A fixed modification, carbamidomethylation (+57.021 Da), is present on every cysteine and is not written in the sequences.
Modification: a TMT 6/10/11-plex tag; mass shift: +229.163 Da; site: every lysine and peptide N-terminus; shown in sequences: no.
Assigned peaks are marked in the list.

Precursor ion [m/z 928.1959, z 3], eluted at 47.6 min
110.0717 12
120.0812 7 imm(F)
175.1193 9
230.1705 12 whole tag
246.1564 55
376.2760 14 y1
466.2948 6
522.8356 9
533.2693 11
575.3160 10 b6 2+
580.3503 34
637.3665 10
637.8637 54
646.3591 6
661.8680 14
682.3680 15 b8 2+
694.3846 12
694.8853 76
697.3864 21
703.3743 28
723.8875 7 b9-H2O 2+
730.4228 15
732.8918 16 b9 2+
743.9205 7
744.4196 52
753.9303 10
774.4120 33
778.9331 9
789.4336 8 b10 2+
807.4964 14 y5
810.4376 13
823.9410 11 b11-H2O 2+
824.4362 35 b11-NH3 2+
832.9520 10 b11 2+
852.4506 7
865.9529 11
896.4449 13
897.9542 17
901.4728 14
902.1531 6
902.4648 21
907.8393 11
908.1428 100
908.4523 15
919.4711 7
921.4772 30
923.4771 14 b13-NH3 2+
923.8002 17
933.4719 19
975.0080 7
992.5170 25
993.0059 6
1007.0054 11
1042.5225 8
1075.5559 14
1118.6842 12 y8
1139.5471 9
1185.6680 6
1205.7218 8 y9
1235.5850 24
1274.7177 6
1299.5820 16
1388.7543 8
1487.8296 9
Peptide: KFNGEDVDTISPTLGFNIK
How sure: 90%
Next best: -
PTMs: only the fixed ones
Formula: C118[13C]12H207N26[15N]3O37
Precursor error: +4.9 ppm
Share of listed intensity explained: 17%
Protein: ADP-ribosylation factor-like protein 2 (Arl2, O08697)
Protein positions: 35-53
Taxon: Rattus norvegicus
Precursor neutral mass: 2781.566 Da
Order taken from the database: K1-D6, V7-D8, P12-L14, G15-I18

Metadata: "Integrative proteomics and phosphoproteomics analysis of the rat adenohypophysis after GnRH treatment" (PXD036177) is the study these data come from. The sample comes from Rattus norvegicus. Recorded for this sample: material: adenohypophysis; multiplexed conditions: negative control and GnRH (gonadorelin) treated. Cleavage enzyme: trypsin. Which instrument and fragmentation? Q Exactive HF and HCD.